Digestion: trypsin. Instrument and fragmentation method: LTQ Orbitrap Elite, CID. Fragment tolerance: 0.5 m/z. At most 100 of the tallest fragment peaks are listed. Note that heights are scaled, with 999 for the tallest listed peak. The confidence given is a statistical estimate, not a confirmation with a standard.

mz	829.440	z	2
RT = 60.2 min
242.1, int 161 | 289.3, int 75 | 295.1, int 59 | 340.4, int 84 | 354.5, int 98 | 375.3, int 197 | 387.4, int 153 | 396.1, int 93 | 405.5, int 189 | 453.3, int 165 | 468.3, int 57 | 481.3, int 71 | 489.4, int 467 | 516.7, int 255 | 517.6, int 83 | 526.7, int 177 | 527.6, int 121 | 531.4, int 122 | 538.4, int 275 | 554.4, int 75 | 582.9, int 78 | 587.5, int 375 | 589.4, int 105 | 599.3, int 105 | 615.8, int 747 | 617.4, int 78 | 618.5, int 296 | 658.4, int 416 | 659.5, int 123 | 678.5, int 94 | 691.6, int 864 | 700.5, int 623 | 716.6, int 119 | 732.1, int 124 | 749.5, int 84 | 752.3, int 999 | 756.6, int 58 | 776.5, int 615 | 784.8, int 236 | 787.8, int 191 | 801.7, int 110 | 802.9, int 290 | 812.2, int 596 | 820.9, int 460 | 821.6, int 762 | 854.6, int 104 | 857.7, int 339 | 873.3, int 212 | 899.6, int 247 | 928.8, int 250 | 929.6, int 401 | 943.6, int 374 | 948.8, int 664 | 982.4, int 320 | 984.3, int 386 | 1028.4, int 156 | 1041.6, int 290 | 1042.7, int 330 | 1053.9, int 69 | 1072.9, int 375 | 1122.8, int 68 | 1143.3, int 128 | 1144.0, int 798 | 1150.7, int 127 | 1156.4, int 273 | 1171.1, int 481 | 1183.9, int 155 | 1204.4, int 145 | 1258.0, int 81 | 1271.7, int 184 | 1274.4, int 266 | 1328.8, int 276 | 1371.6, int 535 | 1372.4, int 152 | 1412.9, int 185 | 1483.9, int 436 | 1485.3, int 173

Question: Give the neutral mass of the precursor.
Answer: The value is 1656.865 Da, the product of (m/z − 1.00728) and 2.

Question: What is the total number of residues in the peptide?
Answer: Peptide length = 16 residues.

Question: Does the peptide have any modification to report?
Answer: Modifications to report: none.

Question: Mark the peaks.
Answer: 387.4 (y3 +VLR) | 516.7 (y4 +E) | 587.5 (y5 +A) | 658.4 (y6 +A) | 857.7 (y8 +AQ) | 928.8 (y9 +A) | 1041.6 (y10 +I) | 1171.1 (y11 +E) | 1412.9 (y13 +EL) | 375.3 (b4) | 617.4 (b6 +LE) | 801.7 (b8 +IA) | 1271.7 (b13) | 1483.9 (b15 +VL) | 599.3 (b6-H2O) | 854.6 (b9-H2O) | 589.4 (a6) | 820.9 (precursor-H2O++) | 517.6 (y4 isotope) | 659.5 (y6 isotope)

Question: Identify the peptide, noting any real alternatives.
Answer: TGSELEIAAQAAEVLR
ID confidence: 0.99

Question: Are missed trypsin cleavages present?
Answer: Missed cleavages: none.